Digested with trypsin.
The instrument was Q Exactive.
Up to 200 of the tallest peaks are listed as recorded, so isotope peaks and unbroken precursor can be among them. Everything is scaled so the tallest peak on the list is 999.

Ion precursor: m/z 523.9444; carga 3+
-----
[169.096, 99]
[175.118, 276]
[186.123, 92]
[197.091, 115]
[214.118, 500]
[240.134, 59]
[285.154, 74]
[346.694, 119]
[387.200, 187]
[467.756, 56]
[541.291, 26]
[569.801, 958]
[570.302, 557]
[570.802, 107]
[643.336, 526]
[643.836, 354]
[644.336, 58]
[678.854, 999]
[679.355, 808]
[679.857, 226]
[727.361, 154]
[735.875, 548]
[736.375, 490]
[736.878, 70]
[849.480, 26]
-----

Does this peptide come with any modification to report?
No, none.

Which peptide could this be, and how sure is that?
  VNAFGFIETPYRR, probability 99%

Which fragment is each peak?
175.12 (y1), 186.12 (a2), 197.09 (b2-NH3), 214.12 (b2), 285.15 (b3), 346.69 (y5++), 467.76 (y7++), 541.29 (y8++), 569.80 (y9++), 570.30 (y9++ iso1), 570.80 (y9++ iso2), 643.34 (y10++), 643.84 (y10++ iso1), 644.34 (y10++ iso2), 678.85 (y11++), 679.36 (y11++ iso1), 679.86 (y11++ iso2), 727.36 (y12-NH3++), 735.88 (y12++), 736.38 (y12++ iso1), 736.88 (y12++ iso2)

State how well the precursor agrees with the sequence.
We calculate m/z 523.9439, so the error is +0.9 ppm.

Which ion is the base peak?
The peak at m/z 678.854 is assigned to y11++, which represents the last 11 residues (AFGFIETPYRR), charge 2+.